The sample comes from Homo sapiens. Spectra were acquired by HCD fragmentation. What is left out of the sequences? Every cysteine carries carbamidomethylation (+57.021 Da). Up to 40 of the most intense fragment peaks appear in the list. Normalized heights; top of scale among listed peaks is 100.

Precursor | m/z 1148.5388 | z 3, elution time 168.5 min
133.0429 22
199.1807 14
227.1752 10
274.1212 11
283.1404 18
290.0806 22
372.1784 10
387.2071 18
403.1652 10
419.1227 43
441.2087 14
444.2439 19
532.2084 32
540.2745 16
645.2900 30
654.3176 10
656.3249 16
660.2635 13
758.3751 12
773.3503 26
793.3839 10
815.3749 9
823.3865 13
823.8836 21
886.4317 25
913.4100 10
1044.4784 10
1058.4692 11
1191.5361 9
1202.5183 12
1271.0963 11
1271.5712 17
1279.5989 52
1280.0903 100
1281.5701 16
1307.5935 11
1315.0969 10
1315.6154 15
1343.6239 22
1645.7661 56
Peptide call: ILCEELGAPANSAVNCVPLEDFGGHHPDPNLT, probability 0.90
PTMs: only the fixed ones
Chemical formula: C148H227N41O50S2
Theoretical neutral mass: 3442.5922 Da
Backbone bonds with an ion: 12 of 31
Source protein: Phosphoglucomutase-1 (PGM1, P36871)
Species: Homo sapiens
Precursor neutral mass: 3442.595 Da
Marked peaks: 133.0429 Imm-C(cam), 199.1807 a2, 227.1752 b2, 274.1212 int. LC, 283.1404 int. PAN, 290.0806 int. CE, 372.1784 int. EEL, 387.2071 b3, 403.1652 int. LCE, 419.1227 int. CEE, 441.2087 int. PANSA, 444.2439 y4, 532.2084 int. LCEE, 540.2745 int. PANSAV, 645.2900 b5, 656.3249 y6, 758.3751 b6, 793.3839 y7, 823.3865 y15^2, 823.8836 y15^2 isotope, 886.4317 b8, 913.4100 y8-NH3, 1044.4784 y10, 1191.5361 y11, 1271.0963 y24-NH3^2, 1279.5989 y24^2, 1280.0903 y24^2 isotope, 1315.0969 y25^2, 1343.6239 y26^2, 1645.7661 y15